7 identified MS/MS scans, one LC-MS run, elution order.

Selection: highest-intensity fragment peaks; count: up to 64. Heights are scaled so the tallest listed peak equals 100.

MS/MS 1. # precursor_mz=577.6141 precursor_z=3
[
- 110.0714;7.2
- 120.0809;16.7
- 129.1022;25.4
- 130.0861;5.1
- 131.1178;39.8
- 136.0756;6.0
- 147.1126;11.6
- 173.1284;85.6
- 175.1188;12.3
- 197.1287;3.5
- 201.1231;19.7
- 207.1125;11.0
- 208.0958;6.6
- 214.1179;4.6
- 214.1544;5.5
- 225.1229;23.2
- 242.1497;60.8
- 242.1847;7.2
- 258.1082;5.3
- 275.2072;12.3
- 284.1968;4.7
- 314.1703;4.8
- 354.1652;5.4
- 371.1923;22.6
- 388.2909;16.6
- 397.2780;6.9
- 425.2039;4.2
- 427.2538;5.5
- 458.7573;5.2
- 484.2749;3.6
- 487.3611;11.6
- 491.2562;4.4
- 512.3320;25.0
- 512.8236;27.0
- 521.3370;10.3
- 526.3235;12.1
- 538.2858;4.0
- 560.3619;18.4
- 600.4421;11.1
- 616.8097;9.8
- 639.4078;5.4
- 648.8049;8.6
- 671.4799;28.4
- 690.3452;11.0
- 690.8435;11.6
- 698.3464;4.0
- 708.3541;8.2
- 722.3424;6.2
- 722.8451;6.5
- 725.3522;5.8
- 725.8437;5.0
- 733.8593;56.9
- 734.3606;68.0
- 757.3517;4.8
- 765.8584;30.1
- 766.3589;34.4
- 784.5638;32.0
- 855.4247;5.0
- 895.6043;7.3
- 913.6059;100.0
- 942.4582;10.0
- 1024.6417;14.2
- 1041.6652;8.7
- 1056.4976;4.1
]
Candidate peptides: {"SLSFNSDRM(+15.99)NFLQR": "probable"}
Modified residues: oxidation on M9; Backbone bonds with an ion: 4 of 13
Assignments: 175.12 = y1 | 648.80 = y10(2+) | 722.34 = y11(2+) | 765.86 = y12(2+) | 201.12 = b2 | 616.81 = y10-64(2+) | 690.35 = y11-64(2+) | 733.86 = y12-64(2+) | 757.35 = y12-17(2+) | 173.13 = a2 | 120.08 = immonium F | 690.84 = y11-64(2+) 13C | 722.85 = y11(2+) 13C | 734.36 = y12-64(2+) 13C | 766.36 = y12(2+) 13C
Likely co-fragmented peptide: LQELALVLKK (2+), giving 147.11 = y1 | 242.15 = b2 | 275.21 = y2 | 371.19 = b3 | 388.29 = y3 | 484.27 = b4 | 487.36 = y4 | 600.44 = y5 | 671.48 = y6 | 784.56 = y7 | 913.61 = y8 | 1041.67 = y9

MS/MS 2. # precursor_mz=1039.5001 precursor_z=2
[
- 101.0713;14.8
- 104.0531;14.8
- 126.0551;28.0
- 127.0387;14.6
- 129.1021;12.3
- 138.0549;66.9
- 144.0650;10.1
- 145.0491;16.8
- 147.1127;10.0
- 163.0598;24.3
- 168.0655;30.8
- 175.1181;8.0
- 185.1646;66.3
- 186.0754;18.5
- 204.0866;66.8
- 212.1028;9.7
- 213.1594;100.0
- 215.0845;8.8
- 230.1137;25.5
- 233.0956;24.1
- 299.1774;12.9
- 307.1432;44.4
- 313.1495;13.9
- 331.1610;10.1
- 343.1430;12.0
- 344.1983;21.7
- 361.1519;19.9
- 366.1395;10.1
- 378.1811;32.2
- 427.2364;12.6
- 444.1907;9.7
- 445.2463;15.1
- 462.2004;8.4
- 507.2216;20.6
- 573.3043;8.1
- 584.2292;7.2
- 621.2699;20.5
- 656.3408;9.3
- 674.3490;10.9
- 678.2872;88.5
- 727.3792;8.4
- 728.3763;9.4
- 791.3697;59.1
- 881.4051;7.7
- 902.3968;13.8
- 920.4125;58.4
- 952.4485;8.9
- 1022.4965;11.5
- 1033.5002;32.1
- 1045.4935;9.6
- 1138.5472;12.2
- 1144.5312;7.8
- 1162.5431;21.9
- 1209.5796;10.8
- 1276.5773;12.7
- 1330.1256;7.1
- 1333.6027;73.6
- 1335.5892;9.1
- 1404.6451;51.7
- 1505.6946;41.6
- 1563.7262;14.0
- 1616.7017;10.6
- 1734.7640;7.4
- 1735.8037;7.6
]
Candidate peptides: {"LVMTQTAGNEIELGNEAC(+57.02)K": "secure"}
Modified residues: carbamidomethylation on C18; Backbone bonds with an ion: 17 of 18; Protein: ATP-dependent translocase ABCB1 (Abcb1a, P21447)
Assignments: 147.11 = y1 | 307.14 = y2 | 378.18 = y3 | 507.22 = y4 | 621.27 = y5 | 678.29 = y6 | 791.37 = y7 | 920.41 = y8 | 1033.50 = y9 | 1162.54 = y10 | 1276.58 = y11 | 1333.60 = y12 | 1404.65 = y13 | 1505.69 = y14 | 1734.76 = y16 | 213.16 = b2 | 344.20 = b3 | 445.25 = b4 | 573.30 = b5 | 674.35 = b6 | 1045.49 = b10 | 129.10 = y1-18 | 361.15 = y3-17 | 902.40 = y8-18 | 1144.53 = y10-18 | 1616.70 = y15-17 | 427.24 = b4-18 | 656.34 = b6-18 | 727.38 = b7-18 | 728.38 = b7-17 | 185.16 = a2 | 212.10 = internal TQ-18 | 215.08 = internal MT-18 | 230.11 = internal TQ | 233.10 = internal MT | 313.15 = internal TQT-18 | 331.16 = internal TQT | 462.20 = internal MTQT | 101.07 = immonium Q | 104.05 = immonium M

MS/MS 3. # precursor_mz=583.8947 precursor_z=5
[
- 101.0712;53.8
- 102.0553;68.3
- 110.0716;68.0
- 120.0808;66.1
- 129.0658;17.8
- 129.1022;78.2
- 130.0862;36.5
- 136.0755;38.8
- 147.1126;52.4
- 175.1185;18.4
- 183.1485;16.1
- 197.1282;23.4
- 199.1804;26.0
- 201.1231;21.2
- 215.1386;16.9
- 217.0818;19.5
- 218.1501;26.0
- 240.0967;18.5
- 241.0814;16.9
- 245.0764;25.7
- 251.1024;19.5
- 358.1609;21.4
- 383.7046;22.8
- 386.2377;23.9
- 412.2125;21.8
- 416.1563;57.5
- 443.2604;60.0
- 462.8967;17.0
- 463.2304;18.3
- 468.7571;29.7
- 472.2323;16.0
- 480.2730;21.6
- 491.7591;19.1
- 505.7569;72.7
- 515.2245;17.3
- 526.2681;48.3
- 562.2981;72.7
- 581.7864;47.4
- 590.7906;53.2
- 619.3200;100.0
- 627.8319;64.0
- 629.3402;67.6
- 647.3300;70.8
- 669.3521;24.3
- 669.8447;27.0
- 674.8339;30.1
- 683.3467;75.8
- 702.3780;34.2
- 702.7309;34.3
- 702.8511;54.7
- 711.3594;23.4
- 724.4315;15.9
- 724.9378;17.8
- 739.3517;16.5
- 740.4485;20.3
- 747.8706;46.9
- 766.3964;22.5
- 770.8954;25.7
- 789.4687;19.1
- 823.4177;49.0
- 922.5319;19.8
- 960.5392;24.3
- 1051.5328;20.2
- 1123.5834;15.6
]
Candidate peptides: {"DYHVERPLLNQEQLEDLGHWGPAAK": "secure"}
Modified residues: none; Backbone bonds with an ion: 18 of 24; Protein: Solute carrier family 26 member 6 (Slc26a6, Q8CIW6)
Assignments: 147.11 = y1 | 218.15 = y2 | 386.24 = y4 | 443.26 = y5 | 629.34 = y6 | 766.40 = y7 | 383.70 = y7(2+) | 823.42 = y8 | 412.21 = y8(2+) | 468.76 = y9(2+) | 1051.53 = y10 | 526.27 = y10(2+) | 590.79 = y11(2+) | 647.33 = y12(2+) | 711.36 = y13(2+) | 416.16 = b3 | 515.22 = b4 | 505.76 = b8(2+) | 1123.58 = b9 | 562.30 = b9(2+) | 619.32 = b10(2+) | 683.35 = b11(2+) | 747.87 = b12(2+) | 129.10 = y1-18 | 130.09 = y1-17 | 201.12 = y2-17 | 581.79 = y11-18(2+) | 702.85 = y13-17(2+) | 674.83 = b11-17(2+) | 739.35 = b12-17(2+) | 251.10 = a2 | 217.08 = internal ED-28 | 245.08 = internal ED | 358.16 = internal LED | 101.07 = immonium Q | 102.06 = immonium E | 110.07 = immonium H | 136.08 = immonium Y

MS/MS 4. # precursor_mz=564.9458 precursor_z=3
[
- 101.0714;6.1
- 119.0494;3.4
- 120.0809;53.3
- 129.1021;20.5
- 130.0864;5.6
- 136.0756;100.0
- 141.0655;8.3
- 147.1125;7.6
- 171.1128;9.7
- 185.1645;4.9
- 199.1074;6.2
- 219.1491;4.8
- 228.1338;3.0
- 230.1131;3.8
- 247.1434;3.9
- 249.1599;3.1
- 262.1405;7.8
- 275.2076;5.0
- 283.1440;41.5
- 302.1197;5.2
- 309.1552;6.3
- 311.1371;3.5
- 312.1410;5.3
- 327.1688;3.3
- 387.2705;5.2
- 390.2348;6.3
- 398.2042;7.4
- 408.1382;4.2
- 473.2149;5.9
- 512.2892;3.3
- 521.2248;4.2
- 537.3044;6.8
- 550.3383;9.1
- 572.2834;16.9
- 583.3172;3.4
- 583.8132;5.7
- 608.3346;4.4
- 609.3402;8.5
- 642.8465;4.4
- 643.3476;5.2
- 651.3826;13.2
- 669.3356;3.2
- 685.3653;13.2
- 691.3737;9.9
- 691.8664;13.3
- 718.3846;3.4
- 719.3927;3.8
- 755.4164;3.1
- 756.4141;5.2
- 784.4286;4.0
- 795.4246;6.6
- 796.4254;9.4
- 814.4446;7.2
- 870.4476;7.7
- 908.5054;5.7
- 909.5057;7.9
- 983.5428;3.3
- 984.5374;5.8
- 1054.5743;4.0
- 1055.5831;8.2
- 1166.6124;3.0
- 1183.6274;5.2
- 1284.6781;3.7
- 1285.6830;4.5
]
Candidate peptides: {"SSNLDFGSAYTYVIR": "probable"}
Modified residues: none; Backbone bonds with an ion: 4 of 14
Assignments: 387.27 = y3 | 550.34 = y4 | 651.38 = y5 | 814.44 = y6 | 796.43 = y6-18 | 120.08 = immonium F | 136.08 = immonium Y

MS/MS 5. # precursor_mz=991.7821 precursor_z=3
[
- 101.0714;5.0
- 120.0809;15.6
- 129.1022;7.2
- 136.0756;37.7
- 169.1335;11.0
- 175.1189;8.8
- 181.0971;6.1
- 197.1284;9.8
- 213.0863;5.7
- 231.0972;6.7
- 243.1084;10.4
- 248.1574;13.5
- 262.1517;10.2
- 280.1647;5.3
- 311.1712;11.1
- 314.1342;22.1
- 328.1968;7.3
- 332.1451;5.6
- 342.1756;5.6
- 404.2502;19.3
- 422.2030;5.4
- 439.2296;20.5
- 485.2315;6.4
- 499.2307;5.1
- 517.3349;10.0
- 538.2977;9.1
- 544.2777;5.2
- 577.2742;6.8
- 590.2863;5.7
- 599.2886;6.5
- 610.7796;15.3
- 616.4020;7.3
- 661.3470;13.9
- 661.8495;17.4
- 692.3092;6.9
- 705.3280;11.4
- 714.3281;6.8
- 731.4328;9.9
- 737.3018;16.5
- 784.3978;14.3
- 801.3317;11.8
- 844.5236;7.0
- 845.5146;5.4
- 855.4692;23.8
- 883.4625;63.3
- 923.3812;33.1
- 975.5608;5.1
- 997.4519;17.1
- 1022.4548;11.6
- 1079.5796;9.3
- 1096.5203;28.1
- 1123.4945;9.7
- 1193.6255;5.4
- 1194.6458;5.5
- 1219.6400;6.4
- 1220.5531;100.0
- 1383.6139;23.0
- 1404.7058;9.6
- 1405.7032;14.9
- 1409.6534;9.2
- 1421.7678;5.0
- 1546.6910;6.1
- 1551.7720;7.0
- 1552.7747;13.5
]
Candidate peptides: {"FLQDHC(+57.02)PVVTETYYPTVWC(+57.02)WESR": "secure"}
Modified residues: carbamidomethylation on C6 and carbamidomethylation on C19; Backbone bonds with an ion: 14 of 22; Protein: Phospholipase ABHD3 (Abhd3, Q91ZH7)
Assignments: 175.12 = y1 | 262.15 = y2 | 577.27 = y4 | 737.30 = y5 | 923.38 = y6 | 1022.45 = y7 | 1123.49 = y8 | 1220.55 = y9 | 610.78 = y9(2+) | 1383.61 = y10 | 692.31 = y10(2+) | 1546.69 = y11 | 801.33 = b6 | 997.45 = b8 | 499.23 = b8(2+) | 1096.52 = b9 | 599.29 = b10(2+) | 714.33 = b12(2+) | 590.29 = b10-18(2+) | 1409.65 = b12-18 | 705.33 = b12-18(2+) | 169.13 = internal PV-28 | 197.13 = internal PV | 213.09 = internal TE-18 | 231.10 = internal TE | 314.13 = internal TET-18 | 332.15 = internal TET | 101.07 = immonium Q | 120.08 = immonium F | 136.08 = immonium Y

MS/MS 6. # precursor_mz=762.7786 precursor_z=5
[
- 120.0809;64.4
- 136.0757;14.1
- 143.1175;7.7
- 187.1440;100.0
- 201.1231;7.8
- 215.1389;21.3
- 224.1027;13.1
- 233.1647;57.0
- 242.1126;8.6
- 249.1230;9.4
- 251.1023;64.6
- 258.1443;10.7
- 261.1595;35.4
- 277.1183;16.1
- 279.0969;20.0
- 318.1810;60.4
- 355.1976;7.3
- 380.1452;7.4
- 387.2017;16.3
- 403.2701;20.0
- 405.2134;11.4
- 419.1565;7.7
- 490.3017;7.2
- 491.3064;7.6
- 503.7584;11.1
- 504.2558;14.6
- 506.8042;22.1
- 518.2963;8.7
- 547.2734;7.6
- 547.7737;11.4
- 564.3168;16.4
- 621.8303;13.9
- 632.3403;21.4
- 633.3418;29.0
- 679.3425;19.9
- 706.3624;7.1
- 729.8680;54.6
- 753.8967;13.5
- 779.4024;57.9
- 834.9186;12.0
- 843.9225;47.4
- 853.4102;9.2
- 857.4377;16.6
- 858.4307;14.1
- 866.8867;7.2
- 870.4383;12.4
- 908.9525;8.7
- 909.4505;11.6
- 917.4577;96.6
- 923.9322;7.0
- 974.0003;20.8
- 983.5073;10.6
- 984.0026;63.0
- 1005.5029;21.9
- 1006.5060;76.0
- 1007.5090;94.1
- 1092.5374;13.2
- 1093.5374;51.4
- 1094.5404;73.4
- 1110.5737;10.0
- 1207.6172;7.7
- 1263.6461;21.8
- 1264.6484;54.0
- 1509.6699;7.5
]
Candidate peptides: {"DYTGLFFC(+57.02)HPLSAPGSLIFEVTDDDQQSLRRPK": "probable"}
Modified residues: carbamidomethylation on C8; Backbone bonds with an ion: 12 of 32; Protein: Cadherin-17 (Cdh17, Q9R100)
Assignments: 506.80 = y8(2+) | 564.32 = y9(2+) | 621.83 = y10(2+) | 679.34 = y11(2+) | 729.87 = y12(2+) | 779.40 = y13(2+) | 843.92 = y14(2+) | 917.46 = y15(2+) | 974.00 = y16(2+) | 279.10 = b2 | 380.15 = b3 | 1509.67 = b13 | 834.92 = y14-18(2+) | 908.95 = y15-17(2+) | 419.16 = b4-18 | 866.89 = b16-18(2+) | 251.10 = a2 | 224.10 = internal PGS-18 | 242.11 = internal PGS | 258.14 = internal GSL | 355.20 = internal PGSL | 120.08 = immonium F | 136.08 = immonium Y | 909.45 = y15-17(2+) 13C
Likely co-fragmented peptide: LFGLSPFEPWTTK (2+), giving 261.16 = b2 | 318.18 = b3 | 518.30 = b5 | 632.34 = y5 | 1005.50 = y8 | 1092.54 = y9

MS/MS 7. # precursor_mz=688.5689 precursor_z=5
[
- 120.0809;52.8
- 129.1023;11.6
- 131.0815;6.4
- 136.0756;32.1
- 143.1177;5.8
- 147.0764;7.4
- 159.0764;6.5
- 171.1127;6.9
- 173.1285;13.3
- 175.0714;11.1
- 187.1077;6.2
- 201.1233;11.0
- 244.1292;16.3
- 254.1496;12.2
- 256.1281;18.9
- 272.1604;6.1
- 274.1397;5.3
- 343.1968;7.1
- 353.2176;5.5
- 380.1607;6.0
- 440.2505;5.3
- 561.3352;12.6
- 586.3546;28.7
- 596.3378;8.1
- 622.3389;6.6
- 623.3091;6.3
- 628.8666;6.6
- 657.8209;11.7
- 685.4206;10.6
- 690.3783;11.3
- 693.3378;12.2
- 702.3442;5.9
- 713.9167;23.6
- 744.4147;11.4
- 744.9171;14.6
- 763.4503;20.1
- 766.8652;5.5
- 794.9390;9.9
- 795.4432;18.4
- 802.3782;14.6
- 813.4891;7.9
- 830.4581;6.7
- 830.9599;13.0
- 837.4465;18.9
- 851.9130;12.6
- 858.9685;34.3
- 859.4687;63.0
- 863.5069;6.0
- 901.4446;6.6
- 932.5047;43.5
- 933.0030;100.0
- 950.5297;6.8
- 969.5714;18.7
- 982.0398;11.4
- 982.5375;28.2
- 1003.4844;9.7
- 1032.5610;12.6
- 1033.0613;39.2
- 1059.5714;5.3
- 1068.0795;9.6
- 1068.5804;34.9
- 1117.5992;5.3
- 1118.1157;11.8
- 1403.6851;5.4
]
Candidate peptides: {"ASLDRPFTDLESAFYSIVGLSSLGVQVPDVKK": "probable"}
Modified residues: none; Backbone bonds with an ion: 13 of 31; Protein: Dolichyl-diphosphooligosaccharide--protein glycosyltransferase subunit 2 (Rpn2, Q9DBG6)
Assignments: 586.35 = y5 | 685.42 = y6 | 813.49 = y7 | 969.57 = y9 | 628.87 = y12(2+) | 713.92 = y14(2+) | 763.45 = y15(2+) | 863.51 = y17(2+) | 159.08 = b2 | 272.16 = b3 | 1003.48 = b9 | 623.31 = b11(2+) | 1403.69 = b13 | 702.34 = b13(2+) | 129.10 = y1-18 | 254.15 = b3-18 | 657.82 = b12-18(2+) | 693.34 = b13-18(2+) | 766.87 = b14-18(2+) | 131.08 = a2 | 343.20 = internal DVK | 440.25 = internal PDVK | 120.08 = immonium F | 136.08 = immonium Y
Likely co-fragmented peptide: IKEDEDDKTVMDLAVVLFETATLR (4+), giving 561.34 = y5 | 690.38 = y6 | 837.45 = y7 | 950.53 = y8

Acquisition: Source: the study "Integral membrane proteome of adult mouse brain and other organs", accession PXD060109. The sample under study is from Mus musculus. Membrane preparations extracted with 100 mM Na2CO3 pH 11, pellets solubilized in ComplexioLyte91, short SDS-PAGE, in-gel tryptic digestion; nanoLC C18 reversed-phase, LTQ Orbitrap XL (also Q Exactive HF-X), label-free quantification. The sample: genotype: wild type; material: intestine; extract: integral membrane fraction (carbonate-extracted); time: adult. Protease for the digest: trypsin.